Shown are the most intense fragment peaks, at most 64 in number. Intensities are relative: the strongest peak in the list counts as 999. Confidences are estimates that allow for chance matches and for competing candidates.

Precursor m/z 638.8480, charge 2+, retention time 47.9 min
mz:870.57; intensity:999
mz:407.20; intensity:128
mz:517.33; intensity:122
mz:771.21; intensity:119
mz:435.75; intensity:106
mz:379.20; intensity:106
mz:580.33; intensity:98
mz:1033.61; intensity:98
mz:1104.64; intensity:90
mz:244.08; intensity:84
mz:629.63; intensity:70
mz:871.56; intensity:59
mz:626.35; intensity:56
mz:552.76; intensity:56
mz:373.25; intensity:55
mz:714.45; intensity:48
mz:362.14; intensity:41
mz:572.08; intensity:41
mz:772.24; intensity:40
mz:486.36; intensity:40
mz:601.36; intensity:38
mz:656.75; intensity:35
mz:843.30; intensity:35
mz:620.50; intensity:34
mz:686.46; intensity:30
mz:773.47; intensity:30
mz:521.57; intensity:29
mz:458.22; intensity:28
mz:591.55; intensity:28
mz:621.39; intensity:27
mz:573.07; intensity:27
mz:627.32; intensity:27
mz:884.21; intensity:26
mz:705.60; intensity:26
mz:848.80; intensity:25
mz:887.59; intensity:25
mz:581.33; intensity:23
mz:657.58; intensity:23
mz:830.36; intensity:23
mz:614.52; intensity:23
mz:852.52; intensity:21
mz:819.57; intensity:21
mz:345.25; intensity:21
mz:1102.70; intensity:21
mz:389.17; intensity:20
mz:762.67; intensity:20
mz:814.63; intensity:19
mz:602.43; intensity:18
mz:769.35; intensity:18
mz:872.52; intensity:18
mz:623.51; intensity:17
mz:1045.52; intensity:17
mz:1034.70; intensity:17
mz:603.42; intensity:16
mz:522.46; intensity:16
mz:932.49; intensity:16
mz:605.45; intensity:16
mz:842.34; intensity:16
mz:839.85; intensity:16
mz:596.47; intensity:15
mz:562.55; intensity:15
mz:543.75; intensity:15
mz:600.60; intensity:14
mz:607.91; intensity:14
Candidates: {"TAAYPTDVIGLR": 0.99}
Theoretical neutral mass: 1275.6823 Da
Mass error: -0.7 ppm
Explained intensity: 58%
Cleavages seen: 6 of 11
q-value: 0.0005
What each peak is: b3 = 244.08, y3 = 345.25, a4 = 379.20, b4-18 = 389.17, b4 = 407.20, y8^2+ = 435.75, y4 = 458.22, b5-18 = 486.36, y9^2+ = 517.33, y8-18 = 852.52, y8 = 870.57, y8 isotope = 871.56, b9 = 932.49, y9 = 1033.61, y9 isotope = 1034.70, b11 = 1102.70, y10 = 1104.64

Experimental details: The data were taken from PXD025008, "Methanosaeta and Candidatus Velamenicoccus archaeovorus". Sample details: run type: fraction series; organism: Methanosaeta and Candidatus Velamenicoccus archaeovorus (enrichment culture); material: cells; medium: methanogenic medium with limonene as carbon source; extract: 10 000 S pellet (10kS cells); fraction: gel slice 02. Proteins were proteolysed with trypsin. Precursors were fragmented using CID; instrument: LTQ Orbitrap Velos. Fragments were measured at unit resolution, so match them within 0.5 m/z.